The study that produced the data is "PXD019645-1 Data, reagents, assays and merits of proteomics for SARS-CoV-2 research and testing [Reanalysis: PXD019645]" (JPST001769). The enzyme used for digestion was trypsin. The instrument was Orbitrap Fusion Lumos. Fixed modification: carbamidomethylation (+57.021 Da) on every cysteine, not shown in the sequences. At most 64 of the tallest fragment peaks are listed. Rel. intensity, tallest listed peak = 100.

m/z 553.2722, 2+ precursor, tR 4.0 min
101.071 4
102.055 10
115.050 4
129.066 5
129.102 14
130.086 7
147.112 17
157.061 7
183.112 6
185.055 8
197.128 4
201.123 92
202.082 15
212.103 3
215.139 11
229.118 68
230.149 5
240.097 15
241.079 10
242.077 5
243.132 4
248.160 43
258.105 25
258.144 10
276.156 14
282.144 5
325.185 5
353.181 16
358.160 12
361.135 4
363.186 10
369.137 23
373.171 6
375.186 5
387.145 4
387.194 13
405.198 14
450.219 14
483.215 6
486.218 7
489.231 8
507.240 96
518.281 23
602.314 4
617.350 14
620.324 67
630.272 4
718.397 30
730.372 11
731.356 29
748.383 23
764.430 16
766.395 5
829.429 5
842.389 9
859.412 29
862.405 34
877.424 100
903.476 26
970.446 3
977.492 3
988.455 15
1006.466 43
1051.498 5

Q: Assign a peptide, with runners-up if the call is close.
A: VEEQLGSDTK (99%)

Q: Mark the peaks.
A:
- immonium Q, 101.071
- immonium E, 102.055
- y1-H2O, 129.102
- y1-NH3, 130.086
- y1, 147.112
- a2, 201.123
- b2, 229.118
- y2-H2O, 230.149
- y2, 248.160
- int. LGS, 258.144
- b3, 358.160
- int. GSDT, 361.135
- y3, 363.186
- int. LGSD, 373.171
- y4, 450.219
- b4, 486.218
- y5-H2O, 489.231
- y5, 507.240
- y6-H2O, 602.314
- y6, 620.324
- y7-H2O, 730.372
- y7-NH3, 731.356
- y7, 748.383
- y8-H2O, 859.412
- y8, 877.424
- y9-H2O, 988.455
- y9, 1006.466

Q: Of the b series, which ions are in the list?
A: b2, b3 and b4.

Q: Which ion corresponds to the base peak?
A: The ion y8 gives the peak at m/z 877.424; it corresponds to the last 8 residues (EQLGSDTK), charge 1+.

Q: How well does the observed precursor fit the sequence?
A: The calculated m/z is 553.2722, so the error is 0.0 ppm.